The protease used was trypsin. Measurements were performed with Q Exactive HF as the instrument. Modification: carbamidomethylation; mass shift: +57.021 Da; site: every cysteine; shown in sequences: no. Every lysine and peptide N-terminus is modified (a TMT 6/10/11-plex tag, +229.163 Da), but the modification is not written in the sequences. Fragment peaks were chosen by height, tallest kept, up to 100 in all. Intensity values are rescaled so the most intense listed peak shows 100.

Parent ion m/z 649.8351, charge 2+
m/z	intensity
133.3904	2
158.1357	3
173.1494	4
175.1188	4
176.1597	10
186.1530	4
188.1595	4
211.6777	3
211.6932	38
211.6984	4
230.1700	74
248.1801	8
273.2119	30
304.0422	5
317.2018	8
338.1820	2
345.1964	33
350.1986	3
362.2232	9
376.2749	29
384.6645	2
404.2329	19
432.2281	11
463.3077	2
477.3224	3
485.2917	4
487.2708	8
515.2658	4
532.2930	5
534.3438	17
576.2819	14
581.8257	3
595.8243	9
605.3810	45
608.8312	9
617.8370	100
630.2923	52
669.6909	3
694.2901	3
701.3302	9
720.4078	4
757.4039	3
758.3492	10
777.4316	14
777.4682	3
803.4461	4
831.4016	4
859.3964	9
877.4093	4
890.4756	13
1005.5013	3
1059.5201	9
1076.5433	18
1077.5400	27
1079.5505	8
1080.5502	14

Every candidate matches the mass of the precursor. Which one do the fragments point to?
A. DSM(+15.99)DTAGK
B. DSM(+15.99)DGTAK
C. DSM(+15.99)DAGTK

C, i.e. DSM(+15.99)DAGTK.

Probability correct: 99%
What each peak is: precursor-64^2 at 617.8370; cleaved tag at 230.1700; b4-64 at 630.2923; y4 at 605.3810; b1 at 345.1964; y1 at 376.2749; a2 at 404.2329; y3 at 534.3438; y7-64 at 890.4756; b2 at 432.2281; b6-64 at 758.3492; b5-64 at 701.3302; b7-64 at 859.3964; a1 at 317.2018; y5 at 720.4078; b3-64 at 515.2658; y6-64 at 803.4461; y2 at 477.3224; b4 at 694.2901